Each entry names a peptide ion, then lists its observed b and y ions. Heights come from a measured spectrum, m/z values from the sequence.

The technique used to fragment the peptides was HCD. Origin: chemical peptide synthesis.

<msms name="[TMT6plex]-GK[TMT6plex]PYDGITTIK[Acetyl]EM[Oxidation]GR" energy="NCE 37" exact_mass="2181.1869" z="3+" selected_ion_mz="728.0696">
<productMz>175.119 232.140 287.192 322.728 379.176 452.786 508.218 510.300 538.811 595.353 644.450 645.877 696.400 752.942 791.408 837.995 892.456 902.516 993.503 1004.545 1019.593 1076.614 1163.609 1189.698</productMz>
<h>0.12 0.11 0.05 0.20 0.03 0.06 0.02 1.00 0.28 0.18 0.06 0.15 0.21 0.05 0.02 0.05 0.02 0.04 0.02 0.03 0.04 0.02 0.03 0.01</h>
<ion>"y1" "y2" "b1" "b2^2+" "y3" "b4^2+" "y4" "b5^2+" "b6^2+" "b7^2+" "b2" "b8^2+" "b9^2+" "b10^2+" "y6" "b11^2+" "y7" "b12^2+" "y8" "b14^2+" "b5" "b6" "y10" "b7"</ion>
</msms>

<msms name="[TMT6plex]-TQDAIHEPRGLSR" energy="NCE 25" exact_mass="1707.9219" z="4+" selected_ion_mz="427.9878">
<productMz>175.119 317.842 331.218 343.209 355.537 379.216 407.730 417.558 432.257 448.245 459.276 476.260 512.277 512.767 532.802 568.320 574.303 625.834 645.341 685.410 758.425</productMz>
<h>0.05 0.27 0.03 0.96 0.06 0.13 0.12 0.01 0.02 0.14 0.09 1.00 0.02 0.35 0.31 0.10 0.42 0.07 0.40 0.02 0.18</h>
<ion>"y1" "y8^3+" "b1" "y6^2+" "y9^3+" "y10^3+" "y7^2+" "y11^3+" "y4" "b6^2+" "b2" "y8^2+" "b12^3+" "b7^2+" "y9^2+" "y10^2+" "b3" "y11^2+" "b4" "y6" "b5"</ion>
</msms>

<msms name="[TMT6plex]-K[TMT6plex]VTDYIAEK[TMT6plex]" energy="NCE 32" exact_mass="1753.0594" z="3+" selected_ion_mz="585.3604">
<productMz>294.218 343.752 376.276 394.276 451.789 505.318 533.321 576.355 589.863 625.381 689.440 689.903 852.503 902.571 967.530 1065.635 1068.578</productMz>
<h>0.05 0.06 0.11 0.07 1.00 0.11 0.31 0.30 0.24 0.11 0.06 0.05 0.13 0.02 0.02 0.01 0.02</h>
<ion>"b1^2+" "b2^2+" "y1" "b3^2+" "b4^2+" "y2" "b5^2+" "y3" "b6^2+" "b7^2+" "y4" "b8^2+" "y5" "b4" "y6" "b5" "y7"</ion>
</msms>

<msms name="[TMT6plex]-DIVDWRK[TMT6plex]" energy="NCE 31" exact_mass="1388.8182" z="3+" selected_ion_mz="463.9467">
<productMz>345.197 359.732 376.276 458.281 523.321 557.350 672.377</productMz>
<h>0.03 1.00 0.04 0.04 0.02 0.03 0.46</h>
<ion>"b1" "y3^2+" "y1" "b2" "y6^2+" "b3" "b4"</ion>
</msms>

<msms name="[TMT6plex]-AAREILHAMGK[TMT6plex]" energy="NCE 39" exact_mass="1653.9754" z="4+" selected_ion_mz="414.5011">
<productMz>264.676 282.672 301.207 329.198 340.877 372.244 376.276 385.740 433.297 442.282 510.811 546.330 564.338 635.375 640.361 657.388 770.472 883.556</productMz>
<h>0.04 0.01 0.21 0.18 0.08 0.08 0.10 0.33 0.79 1.00 0.37 0.06 0.30 0.11 0.05 0.02 0.04 0.06</h>
<ion>"b3^2+" "y3^2+" "b1" "b4^2+" "b7^3+" "b2" "y1" "b5^2+" "y2" "b6^2+" "b7^2+" "b8^2+" "y3" "y4" "b10^2+" "b4" "b5" "b6"</ion>
</msms>

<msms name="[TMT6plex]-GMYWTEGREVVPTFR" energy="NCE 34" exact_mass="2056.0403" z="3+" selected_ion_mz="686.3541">
<productMz>175.119 260.648 287.192 322.187 418.232 423.235 502.288 520.288 530.799 581.295 595.320 605.797 619.356 645.844 670.319 718.425 719.853 738.883 767.375 769.387 820.415 847.467 868.422 885.935 941.972 997.465 1054.487</productMz>
<h>0.82 0.05 0.08 0.05 0.14 0.02 0.03 0.45 1.00 0.26 0.04 0.19 0.18 0.05 0.17 0.18 0.24 0.05 0.15 0.48 0.06 0.17 0.30 0.02 0.13 0.15 0.03</h>
<ion>"y1" "y4^2+" "b1" "y2" "b2" "y3" "y8^2+" "y4" "y9^2+" "b3" "y10^2+" "b8^2+" "y5" "y11^2+" "b9^2+" "y6" "b10^2+" "y12^2+" "b4" "b11^2+" "y13^2+" "y7" "b5" "y14^2+" "b14^2+" "b6" "b7"</ion>
</msms>

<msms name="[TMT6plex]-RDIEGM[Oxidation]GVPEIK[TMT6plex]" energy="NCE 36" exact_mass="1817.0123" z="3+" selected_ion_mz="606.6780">
<productMz>251.153 358.231 372.216 376.276 386.271 400.727 474.245 489.360 501.298 502.755 552.289 618.402 665.337 715.455 743.425 800.446 871.545 1004.503 1075.602 1103.572</productMz>
<h>0.06 0.31 0.06 0.23 0.01 0.04 0.08 0.34 0.02 0.31 0.19 0.20 0.02 1.00 0.03 0.05 0.03 0.09 0.08 0.06</h>
<ion>"b2^2+" "y4^2+" "b4^2+" "y1" "b1" "b5^2+" "b6^2+" "y2" "b2" "b7^2+" "b8^2+" "y3" "b10^2+" "y4" "b4" "b5" "y6" "b7" "y8" "b8"</ion>
</msms>